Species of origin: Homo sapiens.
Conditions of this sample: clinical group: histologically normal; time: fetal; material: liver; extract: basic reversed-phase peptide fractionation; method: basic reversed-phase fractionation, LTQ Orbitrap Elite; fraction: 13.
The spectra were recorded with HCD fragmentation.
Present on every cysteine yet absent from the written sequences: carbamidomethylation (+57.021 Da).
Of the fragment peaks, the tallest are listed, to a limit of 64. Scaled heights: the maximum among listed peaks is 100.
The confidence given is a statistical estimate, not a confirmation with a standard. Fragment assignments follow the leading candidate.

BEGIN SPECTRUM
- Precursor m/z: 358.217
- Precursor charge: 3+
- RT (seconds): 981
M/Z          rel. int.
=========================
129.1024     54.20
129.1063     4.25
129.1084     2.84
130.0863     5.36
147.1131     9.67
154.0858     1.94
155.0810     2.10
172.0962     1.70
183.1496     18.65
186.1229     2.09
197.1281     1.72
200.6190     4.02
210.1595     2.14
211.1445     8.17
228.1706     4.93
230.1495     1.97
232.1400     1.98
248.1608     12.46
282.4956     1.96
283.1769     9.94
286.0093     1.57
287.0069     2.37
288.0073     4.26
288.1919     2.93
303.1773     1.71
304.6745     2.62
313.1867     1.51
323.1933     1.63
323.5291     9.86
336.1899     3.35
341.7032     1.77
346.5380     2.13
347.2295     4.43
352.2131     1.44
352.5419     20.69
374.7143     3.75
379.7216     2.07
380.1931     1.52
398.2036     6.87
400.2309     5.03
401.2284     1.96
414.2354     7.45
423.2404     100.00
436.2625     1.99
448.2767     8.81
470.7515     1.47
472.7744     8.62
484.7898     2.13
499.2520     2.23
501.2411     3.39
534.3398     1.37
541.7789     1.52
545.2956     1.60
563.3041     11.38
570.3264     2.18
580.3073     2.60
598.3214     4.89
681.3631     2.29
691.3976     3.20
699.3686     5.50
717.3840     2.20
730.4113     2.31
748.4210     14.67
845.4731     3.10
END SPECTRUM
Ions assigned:
ion	m/z
y1-H2O	129.1024
y1-NH3	130.0863
y1	147.1131
internal-PG	155.0810
internal-GK	186.1229
internal-VP	197.1281
b2-H2O	210.1595
b2-NH3	211.1445
b2	228.1706
y2-H2O	230.1495
y2	248.1608
y8+++	282.4956
internal-PGK	283.1769
b6-NH3++	304.6745
b6++	313.1867
y3	347.2295
precursor-H2O+++	352.2131
precursor-NH3+++	352.5419
y7++	374.7143
internal-PGKD	398.2036
y8-H2O++	414.2354
y8++	423.2404
y4	448.2767
y9++	472.7744
internal-PGKDT	499.2520
y5-H2O	545.2956
y5	563.3041
internal-PGKDTV	598.3214
y6	691.3976
y7-H2O	730.4113
y7	748.4210
y8	845.4731
Best match: KVPGKDTVTK
How sure: confident, 99%
Mods: none; Chemical formula: C47H85N13O15; Explained intensity: 76%; From protein: Trifunctional enzyme subunit beta, mitochondrial (HADHB, P55084); Organism: Homo sapiens; Precursor neutral mass: 1071.629 Da